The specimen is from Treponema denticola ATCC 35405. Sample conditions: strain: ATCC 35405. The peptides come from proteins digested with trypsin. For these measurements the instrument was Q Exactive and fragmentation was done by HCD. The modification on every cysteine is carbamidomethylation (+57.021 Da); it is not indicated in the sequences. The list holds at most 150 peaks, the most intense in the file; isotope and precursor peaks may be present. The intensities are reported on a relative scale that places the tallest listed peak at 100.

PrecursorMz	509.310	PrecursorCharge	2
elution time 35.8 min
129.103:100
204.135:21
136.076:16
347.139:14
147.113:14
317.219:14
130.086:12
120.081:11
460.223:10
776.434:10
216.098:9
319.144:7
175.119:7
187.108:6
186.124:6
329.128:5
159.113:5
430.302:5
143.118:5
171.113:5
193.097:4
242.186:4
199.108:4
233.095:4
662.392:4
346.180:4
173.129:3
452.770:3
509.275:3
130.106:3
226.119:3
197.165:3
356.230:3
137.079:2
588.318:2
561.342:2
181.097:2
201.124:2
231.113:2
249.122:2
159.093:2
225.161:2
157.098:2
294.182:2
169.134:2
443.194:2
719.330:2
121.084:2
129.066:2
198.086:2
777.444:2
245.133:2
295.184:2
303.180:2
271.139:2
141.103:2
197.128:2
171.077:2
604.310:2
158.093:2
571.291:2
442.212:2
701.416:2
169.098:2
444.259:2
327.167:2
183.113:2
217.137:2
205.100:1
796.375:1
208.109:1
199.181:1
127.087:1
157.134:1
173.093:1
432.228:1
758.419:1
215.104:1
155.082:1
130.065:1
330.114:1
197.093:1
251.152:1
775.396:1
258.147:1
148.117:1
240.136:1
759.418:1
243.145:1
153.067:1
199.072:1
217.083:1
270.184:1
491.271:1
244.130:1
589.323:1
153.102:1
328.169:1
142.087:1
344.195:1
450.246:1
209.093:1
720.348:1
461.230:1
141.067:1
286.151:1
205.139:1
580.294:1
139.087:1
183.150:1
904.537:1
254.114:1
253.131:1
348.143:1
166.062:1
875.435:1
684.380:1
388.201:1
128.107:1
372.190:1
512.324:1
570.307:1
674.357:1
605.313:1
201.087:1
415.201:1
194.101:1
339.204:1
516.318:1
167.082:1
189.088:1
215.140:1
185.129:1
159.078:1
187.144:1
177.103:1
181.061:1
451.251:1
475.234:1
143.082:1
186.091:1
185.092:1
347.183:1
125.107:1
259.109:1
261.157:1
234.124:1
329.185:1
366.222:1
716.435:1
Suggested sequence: LKNTMIIGK
Posterior probability: 0.99
Modified residues: none
Monoisotopic mass: 1016.6052 Da
Share of listed intensity explained: 56%
Observed mass: 1016.605 Da
Explained peaks:
| m/z | ion |
|---|---|
| 147.113 | y1 |
| 204.135 | y2 |
| 317.219 | y3 |
| 430.302 | y4 |
| 561.342 | y5 |
| 662.392 | y6 |
| 776.434 | y7 |
| 904.537 | y8 |
| 452.770 | y8^2+ |
| 242.186 | b2 |
| 356.230 | b3 |
| 588.318 | b5 |
| 129.103 | y1-H2O |
| 130.086 | y1-NH3 |
| 186.124 | y2-H2O |
| 187.108 | y2-NH3 |
| 758.419 | y7-H2O |
| 444.259 | y8-NH3^2+ |
| 225.161 | b2-NH3 |
| 339.204 | b3-NH3 |
| 570.307 | b5-H2O |
| 571.291 | b5-NH3 |
| 286.151 | b5-NH3^2+ |
| 684.380 | b6-NH3 |
| 328.169 | internal TMI-H2O |
| 329.128 | internal NTM-H2O |
| 344.195 | internal KNT |
| 346.180 | internal TMI |
| 347.139 | internal NTM |
| 460.223 | internal NTMI |
| 475.234 | internal KNTM |
| 130.106 | y1-H2O 13C |
| 148.117 | y1 13C |
| 205.139 | y2 13C |
| 347.183 | internal TMI 13C |
| 348.143 | internal NTM 13C |
| 461.230 | internal NTMI 13C |
| 589.323 | b5 13C |
| 759.418 | y7-H2O 13C |
| 777.444 | y7 13C |